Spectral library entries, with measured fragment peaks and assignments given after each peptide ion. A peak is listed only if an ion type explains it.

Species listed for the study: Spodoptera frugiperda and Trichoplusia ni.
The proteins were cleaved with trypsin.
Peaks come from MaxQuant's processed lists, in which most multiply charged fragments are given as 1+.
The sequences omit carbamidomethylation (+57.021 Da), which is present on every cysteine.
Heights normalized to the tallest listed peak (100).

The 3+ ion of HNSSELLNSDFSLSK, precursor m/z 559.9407
(120.080) 6 Imm-F
(129.102) 2 y1-H2O
(147.112) 5 y1
(202.081) 5 internal NS
(228.133) 3 internal LN
(234.145) 10 y2
(252.108) 13 b2
(339.142) 5 b3
(347.229) 8 y3
(350.132) 4 internal SDF
(408.162) 5 b4-H2O
(426.170) 5 b4
(434.262) 10 y4
(440.217) 2 y8-H2O++
(440.705) 2 y8-NH3++
(537.201) 12 b5-H2O
(555.215) 67 b5
(581.331) 19 y5
(640.305) 20 a6
(650.288) 9 b6-H2O
(651.275) 7 b6-NH3
(668.300) 100 b6
(696.356) 15 y6
(781.384) 19 b7
(783.389) 35 y7
(879.425) 6 y8-H2O
(880.409) 29 y8-NH3
(897.431) 62 y8
(993.488) 10 y9-NH3
(1010.512) 8 y9
Match confidence: 0.99

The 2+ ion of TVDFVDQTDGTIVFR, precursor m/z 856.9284
(120.081) 8 Imm-F
(173.129) 33 a2
(175.119) 10 y1
(201.124) 23 b2
(235.108) 14 internal DF-CO
(247.143) 2 internal FV
(263.104) 14 internal DF
(298.141) 3 b3-H2O
(316.151) 39 b3
(322.188) 5 y2
(362.173) 9 internal VDF
(421.257) 4 y3
(435.227) 11 a4
(445.212) 9 b4-H2O
(463.221) 10 b4
(544.281) 3 b5-H2O
(692.409) 35 y6
(807.442) 12 y7
(908.487) 35 y8
(1018.535) 3 y9-H2O
(1019.520) 11 y9-NH3
(1036.541) 30 y9
(1151.574) 100 y10
(1250.639) 47 y11
(1397.721) 8 y12
(1512.722) 19 y13
Match confidence: 0.99

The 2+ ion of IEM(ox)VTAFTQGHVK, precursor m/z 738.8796
(129.102) 3 y1-H2O
(130.086) 4 y1-NH3
(147.113) 3 y1
(173.092) 4 internal TA
(215.139) 13 a2
(243.134) 16 b2
(246.180) 5 y2
(277.086) 12 internal EM(ox)
(326.172) 4 b3-CH4SO
(383.238) 4 y3
(390.171) 34 b3
(440.261) 9 y4
(551.299) 4 y5-NH3
(617.815) 4 y11++
(669.374) 17 y6
(816.438) 31 y7
(887.469) 39 y8
(970.520) 5 y9-H2O
(988.520) 100 y9
(1087.589) 40 y10
Match confidence: 0.99

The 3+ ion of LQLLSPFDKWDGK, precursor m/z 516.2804
(129.103) 4 y1-H2O
(199.181) 14 internal LL-CO
(201.124) 3 internal LS
(204.135) 17 y2
(214.155) 6 a2
(225.124) 10 b2-NH3
(227.176) 12 internal LL
(242.150) 25 b2
(314.207) 5 internal LLS
(319.163) 3 y3
(338.206) 3 b3-NH3
(355.234) 6 b3
(360.156) 3 internal PFD
(487.741) 3 y8-H2O++
(488.248) 5 internal PFDK
(505.241) 7 y4
(633.336) 8 y5
(708.369) 4 y12-H2O++
(748.363) 13 y6
(789.357) 9 internal PFDKWD
(895.432) 15 y7
(974.472) 4 y8-H2O
(992.485) 100 y8
(1061.506) 10 y9-H2O
(1079.518) 82 y9
(1192.601) 16 y10
(1287.667) 4 y11-H2O
(1305.685) 20 y11
(1415.733) 8 y12-H2O
(1416.720) 22 y12-NH3
(1433.750) 6 y12
Match confidence: 0.99

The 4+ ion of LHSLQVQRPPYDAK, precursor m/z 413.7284
(129.102) 45 y1-H2O
(130.086) 32 y1-NH3
(147.113) 57 y1
(200.139) 15 y2-H2O
(218.150) 86 y2
(225.099) 14 internal HS
(251.150) 100 b2
(285.169) 12 internal QR
(320.172) 31 b3-H2O
(338.182) 64 b3
(423.728) 14 y7++
(433.256) 31 b4-H2O
(451.266) 24 b4
(473.203) 23 internal PPYD
(579.325) 34 b5
(592.812) 21 y10-NH3++
(690.345) 40 y6
(957.480) 36 y8-NH3
(974.507) 73 y8
(1073.569) 65 y9
Match confidence: 0.99

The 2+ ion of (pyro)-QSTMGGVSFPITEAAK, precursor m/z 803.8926
(147.113) 5 y1
(233.097) 4 internal TM
(282.108) 8 b3-H2O
(289.189) 6 y3
(300.121) 13 b3
(302.135) 4 internal TEA
(413.149) 4 b4-H2O
(418.231) 5 y4
(431.160) 20 b4
(488.179) 27 b5
(512.272) 6 internal PITEA
(519.275) 25 y5
(527.190) 6 b6-H2O
(545.200) 39 b6
(729.415) 93 y7
(876.481) 31 y8
(963.518) 100 y9
(1062.590) 11 y10
(1119.614) 18 y11
(1176.623) 31 y12
Match confidence: 0.99